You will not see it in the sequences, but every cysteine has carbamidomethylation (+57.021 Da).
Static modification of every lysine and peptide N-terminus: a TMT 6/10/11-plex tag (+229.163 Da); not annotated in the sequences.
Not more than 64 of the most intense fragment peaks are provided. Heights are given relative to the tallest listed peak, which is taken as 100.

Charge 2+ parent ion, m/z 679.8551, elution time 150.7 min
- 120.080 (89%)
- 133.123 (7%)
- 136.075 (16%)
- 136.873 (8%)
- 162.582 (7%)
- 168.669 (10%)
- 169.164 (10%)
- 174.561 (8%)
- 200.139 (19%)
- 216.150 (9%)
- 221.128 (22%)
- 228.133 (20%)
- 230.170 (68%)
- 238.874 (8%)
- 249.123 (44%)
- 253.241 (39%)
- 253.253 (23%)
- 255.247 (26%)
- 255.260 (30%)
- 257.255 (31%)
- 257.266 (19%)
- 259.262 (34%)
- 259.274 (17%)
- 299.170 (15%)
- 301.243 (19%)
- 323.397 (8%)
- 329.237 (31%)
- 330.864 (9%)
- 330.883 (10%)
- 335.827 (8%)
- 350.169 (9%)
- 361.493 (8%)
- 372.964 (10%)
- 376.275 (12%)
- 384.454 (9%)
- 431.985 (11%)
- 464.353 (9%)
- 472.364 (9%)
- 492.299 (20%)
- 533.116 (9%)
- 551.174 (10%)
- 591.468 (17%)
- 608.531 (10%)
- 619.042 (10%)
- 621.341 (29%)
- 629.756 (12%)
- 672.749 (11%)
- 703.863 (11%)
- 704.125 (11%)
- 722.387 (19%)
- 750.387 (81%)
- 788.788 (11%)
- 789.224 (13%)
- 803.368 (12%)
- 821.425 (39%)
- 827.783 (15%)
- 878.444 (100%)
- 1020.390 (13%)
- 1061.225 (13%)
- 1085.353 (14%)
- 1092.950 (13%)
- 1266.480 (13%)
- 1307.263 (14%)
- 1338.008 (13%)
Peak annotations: 329.237 -> b1 +V, 492.299 -> b2 +Y, 621.341 -> b3 +E, 750.387 -> b4 +E, 821.425 -> b5 +A, 878.444 -> b6 +G, 249.123 -> y2-H2O, 350.169 -> y3-H2O, 301.243 -> a1, 722.387 -> a4, 120.080 -> F immonium, 136.075 -> Y immonium, 230.170 -> cleaved tag
Best match: VYEEAGLTFT, firm
Modified residues: only the fixed ones; Monoisotopic mass: 1357.6968 Da; Backbone bonds with an ion: 6 of 9; Measured neutral mass: 1357.696 Da; Residues whose order the peaks leave open: L7-T10

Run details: The biological material was derived from Mytilus galloprovincialis. Enzyme used for proteolysis: trypsin. Spectra were acquired on LTQ Orbitrap Elite.